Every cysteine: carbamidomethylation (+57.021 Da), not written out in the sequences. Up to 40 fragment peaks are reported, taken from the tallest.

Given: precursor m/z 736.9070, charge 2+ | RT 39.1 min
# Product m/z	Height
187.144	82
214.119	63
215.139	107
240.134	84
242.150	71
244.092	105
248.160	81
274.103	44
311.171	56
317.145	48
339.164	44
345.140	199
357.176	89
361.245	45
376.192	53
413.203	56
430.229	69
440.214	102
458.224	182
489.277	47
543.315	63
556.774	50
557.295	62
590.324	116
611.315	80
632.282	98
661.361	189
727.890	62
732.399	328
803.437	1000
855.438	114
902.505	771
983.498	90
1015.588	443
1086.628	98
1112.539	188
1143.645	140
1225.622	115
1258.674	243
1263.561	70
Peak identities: y3 (376.192) | y4 (489.277) | y5 (590.324) | y6 (661.361) | y7 (732.399) | y8 (803.437) | y9 (902.505) | y10 (1015.588) | y11 (1086.628) | y12 (1143.645) | y13 (1258.674) | b2 (215.139) | b5 (458.224) | b5-H2O (440.214) | a2 (187.144) | a5 (430.229) | int. AAA (214.119) | int. GAL (242.150) | int. DGA (244.092) | int. TDG (274.103) | int. TDGA (345.140) | int. DGAL (357.176)
First choice: ITDGALVAAATLSNR
Reliability: 0.99
Other contenders: n/a
PTMs: none; Molecular formula: C62H109N19O22; Theoretical neutral mass: 1471.7995 Da; Precursor mass error: -0.0 ppm; Share of listed intensity explained: 76%; Bonds covered: 11 of 14; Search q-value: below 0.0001; Measured neutral mass: 1471.799 Da

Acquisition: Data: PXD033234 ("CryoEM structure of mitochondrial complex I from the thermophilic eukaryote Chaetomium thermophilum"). Sample organism: Thermochaetoides thermophila. Sample conditions: material: purified mitochondrial complex I. Proteins were proteolysed with trypsin. The measurements used Orbitrap Fusion Lumos as the mass spectrometer and HCD for fragmentation.